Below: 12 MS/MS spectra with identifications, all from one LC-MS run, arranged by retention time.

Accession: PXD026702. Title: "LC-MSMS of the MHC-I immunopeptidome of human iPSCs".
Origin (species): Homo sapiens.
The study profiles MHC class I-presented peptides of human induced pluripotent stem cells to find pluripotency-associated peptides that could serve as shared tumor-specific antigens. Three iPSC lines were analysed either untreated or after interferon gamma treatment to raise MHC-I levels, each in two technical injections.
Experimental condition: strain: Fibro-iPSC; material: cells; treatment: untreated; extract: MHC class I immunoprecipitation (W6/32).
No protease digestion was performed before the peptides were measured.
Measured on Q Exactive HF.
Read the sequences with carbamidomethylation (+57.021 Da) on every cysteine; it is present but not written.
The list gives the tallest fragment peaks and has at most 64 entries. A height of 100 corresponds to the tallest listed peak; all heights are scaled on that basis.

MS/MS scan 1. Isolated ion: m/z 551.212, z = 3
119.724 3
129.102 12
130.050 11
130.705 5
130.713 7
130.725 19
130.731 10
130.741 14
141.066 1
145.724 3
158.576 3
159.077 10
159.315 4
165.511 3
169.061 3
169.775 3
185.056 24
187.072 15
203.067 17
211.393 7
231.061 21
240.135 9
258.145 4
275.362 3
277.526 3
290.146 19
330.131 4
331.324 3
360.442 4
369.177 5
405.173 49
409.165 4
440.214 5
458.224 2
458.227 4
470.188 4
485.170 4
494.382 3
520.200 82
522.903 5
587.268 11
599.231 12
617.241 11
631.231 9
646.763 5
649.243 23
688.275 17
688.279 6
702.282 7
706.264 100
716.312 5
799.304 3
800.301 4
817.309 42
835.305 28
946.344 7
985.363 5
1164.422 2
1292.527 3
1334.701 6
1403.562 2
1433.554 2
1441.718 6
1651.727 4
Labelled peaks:
290.146 → y2 +RD
405.173 → y3 +D
520.200 → y4 +D
649.243 → y5 +E
706.264 → y6 +G
835.305 → y7 +E
1164.422 → y10 +EAE
1292.527 → y11 +K
646.763 → y11^2
231.061 → b2 +DD
617.241 → b5 +EKE
688.279 → b6 +A
409.165 → b7^2 +E
631.231 → y5-H2O
946.344 → y8-H2O
1403.562 → y12-H2O
702.282 → y12-H2O^2
470.188 → b4-H2O
599.231 → b5-H2O
799.304 → b7-H2O
800.301 → b7-NH3
203.067 → a2
159.077 → internal EG-CO
169.061 → internal EG-H2O
187.072 → internal EG
240.135 → internal EK-H2O
258.145 → internal EK
330.131 → internal EAE
458.224 → internal EKEA
Call: DDEKEAEEGEDDRD
Assignment confidence: 99%
Other possibilities: none
Calculated monoisotopic mass: 1650.6129 Da
Cleavages seen: 11 of 13

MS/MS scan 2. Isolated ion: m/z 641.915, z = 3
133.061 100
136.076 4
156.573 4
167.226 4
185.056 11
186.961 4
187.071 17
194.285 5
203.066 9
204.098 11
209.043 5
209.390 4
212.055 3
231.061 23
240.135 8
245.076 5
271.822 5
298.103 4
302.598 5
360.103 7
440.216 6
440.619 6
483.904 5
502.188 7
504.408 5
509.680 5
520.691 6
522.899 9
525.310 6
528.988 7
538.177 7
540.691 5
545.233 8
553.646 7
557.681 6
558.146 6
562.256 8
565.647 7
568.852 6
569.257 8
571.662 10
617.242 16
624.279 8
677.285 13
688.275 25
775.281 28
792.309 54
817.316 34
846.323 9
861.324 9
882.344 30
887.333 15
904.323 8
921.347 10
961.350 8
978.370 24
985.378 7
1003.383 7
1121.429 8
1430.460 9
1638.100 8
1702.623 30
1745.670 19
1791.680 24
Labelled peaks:
133.061 → y1 +N
204.098 → y2 +A
562.256 → y5 +RDS
677.285 → y6 +D
792.309 → y7 +D
921.347 → y8 +E
978.370 → y9 +G
231.061 → b2 +DD
360.103 → b3 +E
617.242 → b5 +KE
688.275 → b6 +A
817.316 → b7 +E
1003.383 → b9 +EG
502.188 → b9^2
1791.680 → b16
187.071 → y2-NH3
545.233 → y5-NH3
775.281 → y7-NH3
904.323 → y8-NH3
961.350 → y9-NH3
985.378 → b9-H2O
1702.623 → b15-H2O
887.333 → b16-H2O^2
203.066 → a2
245.076 → internal DE
Call: DDEKEAEEGEDDRDSAN
Assignment confidence: 99%
Other possibilities: none
Calculated monoisotopic mass: 1922.7250 Da
Cleavages seen: 12 of 16

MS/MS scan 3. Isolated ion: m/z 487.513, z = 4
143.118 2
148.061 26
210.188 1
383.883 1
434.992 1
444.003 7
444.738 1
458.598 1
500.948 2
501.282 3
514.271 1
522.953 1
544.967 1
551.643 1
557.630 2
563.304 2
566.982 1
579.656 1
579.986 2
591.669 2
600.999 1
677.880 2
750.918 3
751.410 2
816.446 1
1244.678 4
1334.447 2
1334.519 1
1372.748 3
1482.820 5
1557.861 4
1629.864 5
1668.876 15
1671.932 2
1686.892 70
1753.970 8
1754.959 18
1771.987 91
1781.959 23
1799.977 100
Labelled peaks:
148.061 → y1 +E
444.738 → b7^2
501.282 → b8^2 +I
1244.678 → b10 +KD
750.918 → b12^2 +KQ
500.948 → b12^3
1629.864 → b13 +E
1686.892 → b14 +G
1799.977 → b15 +I
1671.932 → y14-NH3
677.880 → b11-H2O^2
1482.820 → b12-H2O
1668.876 → b14-H2O
1781.959 → b15-H2O
1771.987 → a15
Call: EERFRVAIKDKQEGIE
Assignment confidence: 99%
Other possibilities: none
Calculated monoisotopic mass: 1946.0221 Da
Cleavages seen: 7 of 15

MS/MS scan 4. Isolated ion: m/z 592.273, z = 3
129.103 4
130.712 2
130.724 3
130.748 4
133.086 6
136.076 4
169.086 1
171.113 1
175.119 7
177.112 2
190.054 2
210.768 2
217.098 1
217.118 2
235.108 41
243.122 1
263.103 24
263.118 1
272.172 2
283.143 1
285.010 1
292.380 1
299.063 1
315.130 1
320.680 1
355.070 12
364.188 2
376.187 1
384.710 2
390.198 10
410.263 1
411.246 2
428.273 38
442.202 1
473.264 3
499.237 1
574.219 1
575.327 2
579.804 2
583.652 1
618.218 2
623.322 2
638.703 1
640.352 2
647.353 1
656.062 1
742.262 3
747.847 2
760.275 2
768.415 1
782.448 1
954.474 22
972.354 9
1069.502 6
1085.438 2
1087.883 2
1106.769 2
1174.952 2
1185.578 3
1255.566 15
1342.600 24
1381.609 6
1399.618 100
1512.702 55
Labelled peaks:
175.119 → y1 +R
428.273 → y3 +PR
640.352 → y5 +PD
320.680 → y5^2
768.415 → y7 +GA
384.710 → y7^2
954.474 → y9 +GE
1069.502 → y10 +D
1255.566 → y12 +GE
1342.600 → y13 +S
1399.618 → y14 +G
1512.702 → y15 +L
263.103 → b2 +DF
376.187 → b3 +L
410.263 → y3-H2O
411.246 → y3-NH3
623.322 → y5-NH3
1381.609 → y14-H2O
747.847 → y15-H2O^2
235.108 → a2
171.113 → internal LG
315.130 → internal GEGA
Call: DFLGSGEDGEGAPDPRR
Assignment confidence: 99%
Other possibilities: none
Calculated monoisotopic mass: 1773.7918 Da
Cleavages seen: 10 of 16

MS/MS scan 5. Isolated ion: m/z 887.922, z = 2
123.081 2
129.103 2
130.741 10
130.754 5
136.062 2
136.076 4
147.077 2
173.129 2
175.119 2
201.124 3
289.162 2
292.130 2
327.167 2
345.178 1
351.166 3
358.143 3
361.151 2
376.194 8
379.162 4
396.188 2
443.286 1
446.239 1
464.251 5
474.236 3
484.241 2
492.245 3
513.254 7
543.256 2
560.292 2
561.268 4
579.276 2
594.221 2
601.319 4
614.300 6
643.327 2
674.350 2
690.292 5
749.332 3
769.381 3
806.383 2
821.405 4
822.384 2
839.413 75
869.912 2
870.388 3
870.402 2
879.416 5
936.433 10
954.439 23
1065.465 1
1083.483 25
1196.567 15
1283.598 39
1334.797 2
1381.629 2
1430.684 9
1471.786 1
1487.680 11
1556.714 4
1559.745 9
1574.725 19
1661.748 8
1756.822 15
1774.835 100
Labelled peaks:
175.119 → y1 +R
289.162 → y2 +N
376.194 → y3 +S
513.254 → y4 +H
614.300 → y5 +T
839.413 → y7 +PQ
954.439 → y8 +D
1083.483 → y9 +E
1196.567 → y10 +L
1283.598 → y11 +S
1487.680 → y13 +GF
1574.725 → y14 +S
1661.748 → y15 +S
201.124 → b2 +LS
345.178 → b4 +SG
492.245 → b5 +F
579.276 → b6 +S
821.405 → b8 +LE
936.433 → b9 +D
822.384 → y7-NH3
1065.465 → y9-H2O
1556.714 → y14-H2O
327.167 → b4-H2O
474.236 → b5-H2O
561.268 → b6-H2O
674.350 → b7-H2O
1381.629 → b13-H2O
173.129 → a2
464.251 → a5
879.416 → precursor-NH3^2
1774.835 → precursor
292.130 → internal SGF
379.162 → internal SSGF
Call: LSSGFSLEDPQTHSNR
Assignment confidence: 99%
Other possibilities: none
Calculated monoisotopic mass: 1773.8282 Da
Cleavages seen: 14 of 15

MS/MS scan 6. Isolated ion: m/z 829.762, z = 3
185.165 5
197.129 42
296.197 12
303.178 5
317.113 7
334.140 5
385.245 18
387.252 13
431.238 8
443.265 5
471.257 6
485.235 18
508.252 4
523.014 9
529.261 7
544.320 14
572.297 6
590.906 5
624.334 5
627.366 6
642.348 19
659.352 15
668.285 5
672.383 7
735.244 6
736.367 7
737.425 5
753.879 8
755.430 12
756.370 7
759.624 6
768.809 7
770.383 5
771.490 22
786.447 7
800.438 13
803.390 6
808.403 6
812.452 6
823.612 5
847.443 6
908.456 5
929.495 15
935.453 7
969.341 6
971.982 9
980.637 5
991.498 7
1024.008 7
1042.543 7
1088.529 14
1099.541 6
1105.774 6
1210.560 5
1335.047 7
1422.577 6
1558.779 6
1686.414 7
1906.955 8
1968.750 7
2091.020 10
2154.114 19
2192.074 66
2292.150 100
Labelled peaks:
303.178 → y2 +QR
431.238 → y3 +Q
544.320 → y4 +L
672.383 → y5 +Q
800.438 → y6 +Q
2192.074 → y17
197.129 → b2 +PV
296.197 → b3 +V
443.265 → b4 +F
908.456 → b15^2
770.383 → y12-H2O^2
Call: PVVFETEKLQMEQQQQLQQR
Assignment confidence: 90%
Other possibilities: none
Calculated monoisotopic mass: 2486.2588 Da
Cleavages seen: 8 of 19

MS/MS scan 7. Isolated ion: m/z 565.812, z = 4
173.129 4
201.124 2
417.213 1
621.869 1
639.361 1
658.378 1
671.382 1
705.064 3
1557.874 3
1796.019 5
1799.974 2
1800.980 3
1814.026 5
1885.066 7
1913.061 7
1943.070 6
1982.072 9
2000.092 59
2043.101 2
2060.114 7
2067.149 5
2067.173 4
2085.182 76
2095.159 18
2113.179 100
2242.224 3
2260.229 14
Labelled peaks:
2060.114 → y17
201.124 → b2 +SL
1557.874 → b13
1814.026 → b15 +KQ
1943.070 → b16 +E
2000.092 → b17 +G
2113.179 → b18 +I
705.064 → b18^3
1799.974 → y15-H2O
2043.101 → y17-NH3
1796.019 → b15-H2O
1982.072 → b17-H2O
2095.159 → b18-H2O
173.129 → a2
2085.182 → a18
2260.229 → precursor
1800.980 → y15-H2O M+1
Call: SLLEERFRVAIKDKQEGIE
Assignment confidence: 90%
Other possibilities: none
Calculated monoisotopic mass: 2259.2223 Da
Cleavages seen: 6 of 18

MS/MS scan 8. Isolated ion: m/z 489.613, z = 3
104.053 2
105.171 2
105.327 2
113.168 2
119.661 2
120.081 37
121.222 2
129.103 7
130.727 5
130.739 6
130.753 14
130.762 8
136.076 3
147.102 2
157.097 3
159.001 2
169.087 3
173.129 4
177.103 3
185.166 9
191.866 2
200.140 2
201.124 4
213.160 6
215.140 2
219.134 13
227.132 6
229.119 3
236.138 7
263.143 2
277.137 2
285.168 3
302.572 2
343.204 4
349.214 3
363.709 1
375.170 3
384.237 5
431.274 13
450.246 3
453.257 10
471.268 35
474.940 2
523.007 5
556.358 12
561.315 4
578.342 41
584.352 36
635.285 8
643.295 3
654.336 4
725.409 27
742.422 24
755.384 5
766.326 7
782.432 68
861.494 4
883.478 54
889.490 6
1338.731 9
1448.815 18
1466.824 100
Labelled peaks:
431.274 → y3 +QRK
578.342 → y4 +F
725.409 → y5 +F
782.432 → y6 +G
883.478 → y7 +T
285.168 → b2 +RQ
384.237 → b3 +V
471.268 → b4 +S
236.138 → b4^2
584.352 → b5 +I
343.204 → b6^2 +T
742.422 → b7 +G
889.490 → b8 +F
129.103 → y1-H2O
561.315 → y4-NH3
453.257 → b4-H2O
227.132 → b4-H2O^2
556.358 → a5
861.494 → a8
1466.824 → precursor
173.129 → internal SI-CO
201.124 → internal SI
215.140 → internal IT
120.081 → imm. F
Call: RQVSITGFFQRK
Assignment confidence: 99%
Other possibilities: none
Calculated monoisotopic mass: 1465.8154 Da
Cleavages seen: 8 of 11

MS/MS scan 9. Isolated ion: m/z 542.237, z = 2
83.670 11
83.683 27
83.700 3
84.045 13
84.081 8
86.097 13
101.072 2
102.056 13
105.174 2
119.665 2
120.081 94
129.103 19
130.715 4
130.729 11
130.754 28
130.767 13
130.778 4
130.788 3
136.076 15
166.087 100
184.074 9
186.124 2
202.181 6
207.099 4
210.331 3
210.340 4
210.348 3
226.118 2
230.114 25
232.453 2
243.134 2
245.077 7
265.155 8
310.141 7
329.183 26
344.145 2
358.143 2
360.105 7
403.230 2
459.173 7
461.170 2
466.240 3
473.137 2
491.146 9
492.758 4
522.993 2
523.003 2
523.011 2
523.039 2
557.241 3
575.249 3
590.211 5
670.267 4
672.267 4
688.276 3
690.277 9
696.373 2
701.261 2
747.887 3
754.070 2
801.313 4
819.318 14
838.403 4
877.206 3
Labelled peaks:
166.087 → y1 +F
265.155 → y2 +V
230.114 → b2 +TQ
329.183 → b3 +V
575.249 → b5 +MD
690.277 → b6 +D
819.318 → b7 +E
557.241 → b5-H2O
672.267 → b6-H2O
801.313 → b7-H2O
245.077 → internal DE
344.145 → internal DEV
360.105 → internal DDE
459.173 → internal DDEV
461.170 → internal VMDD
491.146 → internal MDDE
84.045 → imm. E-H2O
101.072 → imm. Q
102.056 → imm. E
120.081 → imm. F
Call: TQVMDDEVF
Assignment confidence: 99%
Other possibilities: none
Calculated monoisotopic mass: 1082.4590 Da
Cleavages seen: 6 of 8

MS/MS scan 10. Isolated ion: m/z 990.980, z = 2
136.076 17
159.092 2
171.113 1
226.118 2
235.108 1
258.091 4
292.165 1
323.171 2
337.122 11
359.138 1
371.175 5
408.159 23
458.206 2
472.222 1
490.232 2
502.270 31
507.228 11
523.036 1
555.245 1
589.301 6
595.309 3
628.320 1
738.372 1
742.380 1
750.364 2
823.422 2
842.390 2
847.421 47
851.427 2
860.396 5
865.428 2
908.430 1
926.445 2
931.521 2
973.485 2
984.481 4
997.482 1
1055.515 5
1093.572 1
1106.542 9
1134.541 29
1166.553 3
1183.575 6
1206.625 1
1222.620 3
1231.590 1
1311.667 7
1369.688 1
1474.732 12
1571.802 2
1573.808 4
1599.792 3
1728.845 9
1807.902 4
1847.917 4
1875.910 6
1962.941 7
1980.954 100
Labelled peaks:
750.364 → y7
847.421 → y8 +P
984.481 → y9 +H
1055.515 → y10 +A
1183.575 → y11 +Q
1311.667 → y12 +K
1474.732 → y13 +Y
1573.808 → y14 +V
1807.902 → y16 +YA
337.122 → b2 +[+42.0106]-MY
408.159 → b3 +A
507.228 → b4 +V
926.445 → b7 +YKQ
997.482 → b8 +A
1134.541 → b9 +H
1231.590 → b10 +P
1599.792 → b14
1728.845 → b15 +E
1875.910 → b16 +F
235.108 → y2-H2O
1166.553 → y11-NH3
908.430 → b7-H2O
1106.542 → a9
1571.802 → a14
1847.917 → a16
1980.954 → precursor
171.113 → internal AV
292.165 → internal YK
595.309 → internal PPTGLE
136.076 → imm. Y
Call: [+42.0106]-MYAVYKQAHPPTGLEFS
Assignment confidence: 99%
Other possibilities: none
Calculated monoisotopic mass: 1979.9451 Da
Cleavages seen: 13 of 16

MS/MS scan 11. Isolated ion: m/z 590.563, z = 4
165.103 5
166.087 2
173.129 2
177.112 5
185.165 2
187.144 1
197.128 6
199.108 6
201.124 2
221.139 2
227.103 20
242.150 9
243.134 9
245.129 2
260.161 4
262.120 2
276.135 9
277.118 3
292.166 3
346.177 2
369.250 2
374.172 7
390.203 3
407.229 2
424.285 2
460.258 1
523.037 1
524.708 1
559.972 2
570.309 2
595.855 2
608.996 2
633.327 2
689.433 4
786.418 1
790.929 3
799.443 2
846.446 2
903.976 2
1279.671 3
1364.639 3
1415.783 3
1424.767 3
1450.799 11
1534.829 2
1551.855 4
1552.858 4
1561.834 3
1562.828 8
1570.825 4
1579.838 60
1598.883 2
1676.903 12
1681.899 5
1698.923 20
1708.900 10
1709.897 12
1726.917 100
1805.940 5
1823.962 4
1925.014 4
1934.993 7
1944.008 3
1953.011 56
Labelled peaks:
260.161 → y2 +QL
407.229 → y3 +F
633.327 → y5 +PE
689.433 → b6
1450.799 → b13
1579.838 → b14 +E
1726.917 → b15 +F
1823.962 → b16 +P
1953.011 → b17 +E
242.150 → y2-H2O
243.134 → y2-NH3
390.203 → y3-NH3
1561.834 → b14-H2O
1562.828 → b14-NH3
1708.900 → b15-H2O
1709.897 → b15-NH3
1805.940 → b16-H2O
903.976 → b16-NH3^2
1934.993 → b17-H2O
292.166 → a3
1551.855 → a14
1698.923 → a15
1925.014 → a17
199.108 → internal PE-CO
227.103 → internal PE
245.129 → internal FP
262.120 → internal NF
276.135 → internal FQ
277.118 → internal FE
374.172 → internal EFP
1552.858 → a14 M+1
Call: GVYKKLTGKDVNFEFPEFQL
Assignment confidence: 90%
Other possibilities: none
Calculated monoisotopic mass: 2358.2260 Da
Cleavages seen: 7 of 19

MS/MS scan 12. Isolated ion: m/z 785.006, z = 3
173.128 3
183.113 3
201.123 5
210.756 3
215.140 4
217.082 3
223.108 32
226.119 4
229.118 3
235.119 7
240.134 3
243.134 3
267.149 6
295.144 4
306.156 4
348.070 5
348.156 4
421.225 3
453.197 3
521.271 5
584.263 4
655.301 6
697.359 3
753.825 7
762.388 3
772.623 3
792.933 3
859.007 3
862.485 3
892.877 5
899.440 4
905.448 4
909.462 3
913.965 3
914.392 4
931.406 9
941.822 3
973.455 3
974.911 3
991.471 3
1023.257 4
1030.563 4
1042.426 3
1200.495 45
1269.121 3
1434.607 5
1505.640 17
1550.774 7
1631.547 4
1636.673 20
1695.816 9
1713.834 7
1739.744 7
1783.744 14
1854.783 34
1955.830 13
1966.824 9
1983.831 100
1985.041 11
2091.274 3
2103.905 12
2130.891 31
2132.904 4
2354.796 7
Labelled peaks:
223.108 → y2 +FG
1200.495 → b11
1434.607 → b13 +PH
1505.640 → b14 +A
1636.673 → b15 +M
1783.744 → b16 +F
1854.783 → b17 +A
1983.831 → b18 +E
2130.891 → b19 +F
1955.830 → a18
235.119 → internal PH
267.149 → internal FF-CO
295.144 → internal FF
306.156 → internal PHA
348.156 → internal FAE
584.263 → internal PHAMF
655.301 → internal PHAMFA
Call: GTSFSYTFHGDPHAMFAEFFG
Assignment confidence: 90%
Other possibilities: none
Calculated monoisotopic mass: 2351.9946 Da
Cleavages seen: 8 of 20